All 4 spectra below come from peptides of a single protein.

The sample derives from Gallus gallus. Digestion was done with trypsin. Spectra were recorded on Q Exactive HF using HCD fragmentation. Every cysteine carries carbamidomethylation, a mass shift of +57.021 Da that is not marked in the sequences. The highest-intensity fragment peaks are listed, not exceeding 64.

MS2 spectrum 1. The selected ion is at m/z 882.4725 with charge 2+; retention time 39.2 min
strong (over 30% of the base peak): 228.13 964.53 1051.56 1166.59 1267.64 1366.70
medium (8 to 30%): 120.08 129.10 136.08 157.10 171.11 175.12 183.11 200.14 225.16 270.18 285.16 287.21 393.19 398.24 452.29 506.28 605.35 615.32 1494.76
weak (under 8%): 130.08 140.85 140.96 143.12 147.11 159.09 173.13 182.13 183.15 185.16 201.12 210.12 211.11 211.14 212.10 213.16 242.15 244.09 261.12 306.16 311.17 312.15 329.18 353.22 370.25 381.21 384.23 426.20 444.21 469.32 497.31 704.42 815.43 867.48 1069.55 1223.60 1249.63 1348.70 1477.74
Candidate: LGVQVTDSPYVVLSMR
Match confidence: 99%
Lower-ranked matches: none found
Interpreted peaks: 175.12: y1 +R; 306.16: y2 +M; 393.19: y3 +S; 506.28: y4 +L; 605.35: y5 +V; 704.42: y6 +V; 867.48: y7 +Y; 964.53: y8 +P; 1051.56: y9 +S; 1166.59: y10 +D; 1267.64: y11 +T; 1366.70: y12 +V; 1494.76: y13 +Q; 171.11: b2 +LG; 270.18: b3 +V; 398.24: b4 +Q; 497.31: b5 +V; 1249.63: y11-H2O; 1348.70: y12-H2O; 1477.74: y13-NH3; 381.21: b4-NH3; 143.12: a2; 370.25: a4; 469.32: a5; 129.10: internal-GV-CO; 157.10: internal-GV; 173.13: internal-VT-CO; 183.11: internal-VT-H2O; 185.16: internal-VL-CO; 200.14: internal-VQ-CO; 201.12: internal-VT; 213.16: internal-VL; 228.13: internal-VQ; 285.16: internal-GVQ; 311.17: internal-QVT-H2O; 329.18: internal-QVT; 384.23: internal-GVQV; 444.21: internal-QVTD; 136.08: Y immonium

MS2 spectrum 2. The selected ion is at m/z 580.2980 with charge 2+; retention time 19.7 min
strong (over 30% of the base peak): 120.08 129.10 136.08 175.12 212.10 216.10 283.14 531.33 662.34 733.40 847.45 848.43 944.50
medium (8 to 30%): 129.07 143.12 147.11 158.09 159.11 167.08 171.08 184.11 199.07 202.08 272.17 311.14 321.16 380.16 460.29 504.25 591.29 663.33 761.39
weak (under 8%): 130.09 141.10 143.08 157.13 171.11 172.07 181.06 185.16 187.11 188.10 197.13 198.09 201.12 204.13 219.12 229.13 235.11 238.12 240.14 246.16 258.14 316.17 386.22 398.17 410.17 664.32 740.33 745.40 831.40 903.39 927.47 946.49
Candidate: TNPNAMATIAR
Match confidence: 99%
Lower-ranked matches: none found
Interpreted peaks: 175.12: y1 +R; 246.16: y2 +A; 460.29: y4 +TI; 531.33: y5 +A; 733.40: y7 +AM; 847.45: y8 +N; 944.50: y9 +P; 216.10: b2 +TN; 158.09: y1-NH3; 229.13: y2-NH3; 927.47: y9-NH3; 198.09: b2-H2O; 199.07: b2-NH3; 410.17: b4-NH3; 188.10: a2
Likely interfering peptide: YFSVASGGGTGR/2 at m/z 579.78, with 311.14: b2; 398.17: b3; 504.25: y6; 591.29: y7; 761.39: y9

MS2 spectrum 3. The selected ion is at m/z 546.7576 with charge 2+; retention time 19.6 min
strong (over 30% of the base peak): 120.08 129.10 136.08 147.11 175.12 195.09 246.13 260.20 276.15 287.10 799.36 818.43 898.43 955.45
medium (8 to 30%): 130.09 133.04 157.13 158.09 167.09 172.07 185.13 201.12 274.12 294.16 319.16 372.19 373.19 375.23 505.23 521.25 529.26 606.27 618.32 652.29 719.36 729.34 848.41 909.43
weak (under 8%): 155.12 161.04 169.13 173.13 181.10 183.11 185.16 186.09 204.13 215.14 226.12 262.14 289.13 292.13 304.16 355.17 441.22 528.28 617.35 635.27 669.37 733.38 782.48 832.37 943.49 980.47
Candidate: HGVFMGSAMR
Match confidence: 99%
Lower-ranked matches: none found
Interpreted peaks: 175.12: y1 +R; 521.25: y5; 652.29: y6 +M; 799.36: y7 +F; 898.43: y8 +V; 955.45: y9 +G; 195.09: b2 +HG; 294.16: b3 +V; 441.22: b4 +F; 158.09: y1-NH3; 289.13: y2-NH3; 276.15: b3-H2O; 167.09: a2; 304.16: internal-GVF; 120.08: F immonium

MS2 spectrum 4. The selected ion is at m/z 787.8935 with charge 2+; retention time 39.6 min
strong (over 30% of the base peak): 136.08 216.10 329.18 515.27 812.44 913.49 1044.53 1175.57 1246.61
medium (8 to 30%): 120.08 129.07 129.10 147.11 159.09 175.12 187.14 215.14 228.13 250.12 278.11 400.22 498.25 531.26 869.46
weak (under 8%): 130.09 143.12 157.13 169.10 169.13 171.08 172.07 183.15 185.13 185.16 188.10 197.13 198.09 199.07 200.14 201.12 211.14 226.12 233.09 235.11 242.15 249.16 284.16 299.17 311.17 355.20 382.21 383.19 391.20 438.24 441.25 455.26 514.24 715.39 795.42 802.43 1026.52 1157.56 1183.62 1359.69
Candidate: TNLAMMTPSLPGWR
Match confidence: 99%
Lower-ranked matches: none found
Interpreted peaks: 175.12: y1 +R; 515.27: y4 +PGW; 715.39: y6 +SL; 812.44: y7 +P; 913.49: y8 +T; 1044.53: y9 +M; 1175.57: y10 +M; 1246.61: y11 +A; 1359.69: y12 +L; 216.10: b2 +TN; 329.18: b3 +L; 400.22: b4 +A; 531.26: b5 +M; 1157.56: b11; 498.25: y4-NH3; 795.42: y7-NH3; 1026.52: y9-H2O; 198.09: b2-H2O; 199.07: b2-NH3; 311.17: b3-H2O; 382.21: b4-H2O; 383.19: b4-NH3; 514.24: b5-NH3; 188.10: a2; 157.13: internal-LA-CO; 183.15: internal-LP-CO; 185.13: internal-LA; 200.14: internal-NL-CO; 201.12: internal-SL; 211.14: internal-LP; 228.13: internal-NL; 233.09: internal-MT; 299.17: internal-NLA; 355.20: internal-SLPG; 159.09: W immonium

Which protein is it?
Phosphoenolpyruvate carboxykinase [GTP], mitochondrial (PCK2, P21642).

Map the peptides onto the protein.
LGVQVTDSPYVVLSMR (176-191), TNLAMMTPSLPGWR (310-323), TNPNAMATIAR (362-372), HGVFMGSAMR (471-480).

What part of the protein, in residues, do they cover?
The protein has 641 residues and they cover 51 of them (8%).